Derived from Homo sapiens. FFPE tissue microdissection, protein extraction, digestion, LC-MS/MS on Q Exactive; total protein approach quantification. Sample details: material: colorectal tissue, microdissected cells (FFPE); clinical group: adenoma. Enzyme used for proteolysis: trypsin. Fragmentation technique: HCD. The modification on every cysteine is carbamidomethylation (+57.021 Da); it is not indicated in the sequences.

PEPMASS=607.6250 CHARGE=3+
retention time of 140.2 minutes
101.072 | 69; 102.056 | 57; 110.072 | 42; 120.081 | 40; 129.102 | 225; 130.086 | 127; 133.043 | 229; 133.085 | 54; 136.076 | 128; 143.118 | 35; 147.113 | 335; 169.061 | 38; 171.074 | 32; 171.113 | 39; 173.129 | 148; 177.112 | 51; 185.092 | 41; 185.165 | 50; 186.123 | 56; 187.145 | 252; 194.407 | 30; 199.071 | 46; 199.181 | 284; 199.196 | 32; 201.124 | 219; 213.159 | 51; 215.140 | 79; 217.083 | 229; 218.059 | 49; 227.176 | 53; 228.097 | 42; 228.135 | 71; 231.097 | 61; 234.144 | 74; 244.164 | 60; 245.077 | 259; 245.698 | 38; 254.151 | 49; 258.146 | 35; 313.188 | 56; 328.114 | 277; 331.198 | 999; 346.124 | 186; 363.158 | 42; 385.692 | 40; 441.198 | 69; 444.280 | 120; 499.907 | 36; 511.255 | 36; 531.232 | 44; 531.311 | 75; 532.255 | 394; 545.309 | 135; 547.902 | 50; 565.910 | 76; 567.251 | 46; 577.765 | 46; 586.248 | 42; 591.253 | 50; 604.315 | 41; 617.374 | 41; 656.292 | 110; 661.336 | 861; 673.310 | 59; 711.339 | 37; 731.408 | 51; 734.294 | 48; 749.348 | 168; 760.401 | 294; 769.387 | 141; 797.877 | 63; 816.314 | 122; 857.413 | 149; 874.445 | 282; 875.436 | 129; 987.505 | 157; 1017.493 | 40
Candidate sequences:
- N[+0.9840]ETLGGTCLNVGCIPSK	99%
Mods: deamidation on N1; Monoisotopic mass: 1819.8444 Da; Error: +4.8 ppm; Explained intensity: 61%; Protein match: Dihydrolipoyl dehydrogenase, mitochondrial (DLD, P09622); Protein's organism: Homo sapiens; Order taken from the database: N1-E2, L4-L9
Matched peaks: 331.20 -> y_3, 661.34 -> y_6, 147.11 -> y_1, 760.40 -> y_7, 874.45 -> y_8, 328.11 -> b_3-H2O, 245.08 -> b_2, 187.15 -> internal TL-CO, 133.04 -> imm(C(cam)), 217.08 -> a_2, 129.10 -> y_1-H2O, 346.12 -> b_3, 857.41 -> y_8-NH3, 130.09 -> y_1-NH3, 816.31 -> b_8-H2O, 444.28 -> y_4, 656.29 -> b_7-H2O, 215.14 -> internal TL, 234.14 -> y_2, 228.14 -> internal LN, 441.20 -> b_4-H2O, 231.10 -> internal ET, 673.31 -> y_13-NH3 2+, 102.06 -> imm(E), 313.19 -> y_3-H2O, 218.06 -> internal GC, 185.09 -> internal PS, 604.32 -> y_5, 171.11 -> internal LG, 143.12 -> internal LG-CO